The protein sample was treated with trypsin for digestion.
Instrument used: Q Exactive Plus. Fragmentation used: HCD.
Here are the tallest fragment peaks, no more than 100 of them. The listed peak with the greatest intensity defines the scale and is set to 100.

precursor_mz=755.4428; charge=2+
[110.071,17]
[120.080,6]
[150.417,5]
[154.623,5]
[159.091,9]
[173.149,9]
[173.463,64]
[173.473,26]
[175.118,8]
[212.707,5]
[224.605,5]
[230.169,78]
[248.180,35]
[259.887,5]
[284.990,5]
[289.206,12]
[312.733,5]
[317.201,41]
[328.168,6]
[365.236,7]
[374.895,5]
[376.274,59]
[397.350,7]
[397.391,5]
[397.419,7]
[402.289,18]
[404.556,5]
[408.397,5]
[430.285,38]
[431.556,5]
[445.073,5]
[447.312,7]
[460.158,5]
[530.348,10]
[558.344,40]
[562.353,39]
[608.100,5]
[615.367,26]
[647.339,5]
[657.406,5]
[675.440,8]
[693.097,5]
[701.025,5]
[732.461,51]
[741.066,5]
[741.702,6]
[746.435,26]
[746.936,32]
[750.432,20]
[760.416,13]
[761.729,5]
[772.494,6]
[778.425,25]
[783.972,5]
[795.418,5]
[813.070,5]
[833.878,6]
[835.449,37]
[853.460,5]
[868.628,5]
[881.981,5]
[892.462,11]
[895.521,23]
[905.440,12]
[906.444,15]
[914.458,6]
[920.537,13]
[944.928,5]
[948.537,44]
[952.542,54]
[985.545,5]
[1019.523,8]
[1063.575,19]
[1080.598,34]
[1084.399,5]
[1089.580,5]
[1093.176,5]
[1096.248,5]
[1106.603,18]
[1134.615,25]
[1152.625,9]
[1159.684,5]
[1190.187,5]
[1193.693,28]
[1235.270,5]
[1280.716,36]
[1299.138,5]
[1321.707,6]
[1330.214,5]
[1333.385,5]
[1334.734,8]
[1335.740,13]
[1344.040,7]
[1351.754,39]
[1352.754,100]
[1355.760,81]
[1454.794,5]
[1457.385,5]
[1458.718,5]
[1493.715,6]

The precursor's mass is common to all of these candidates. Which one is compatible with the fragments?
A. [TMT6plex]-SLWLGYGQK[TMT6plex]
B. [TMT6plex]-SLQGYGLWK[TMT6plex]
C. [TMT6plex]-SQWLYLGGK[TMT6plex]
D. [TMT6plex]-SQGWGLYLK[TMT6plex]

It is B, [TMT6plex]-SLQGYGLWK[TMT6plex]. Matching b and y ions: 6 for A, 16 for B, 4 for C and 4 for D.

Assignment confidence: 0.99
Matched peaks: y1 = 376.27; y2 = 562.35; y3 = 675.44; y4 = 732.46; y5 = 895.52; y6 = 952.54; y7 = 1080.60; y8 = 1193.69; b1 = 317.20; b2 = 430.29; b3 = 558.34; b4 = 615.37; b5 = 778.43; b6 = 835.45; b7 = 948.54; b8 = 1134.62; y7-NH3 = 1063.58; b5-H2O = 760.42; a1 = 289.21; a2 = 402.29; a3 = 530.35; a5 = 750.43; a7 = 920.54; p-H2O²⁺ = 746.44; p-NH3²⁺ = 746.94; Imm-W = 159.09; whole tag = 230.17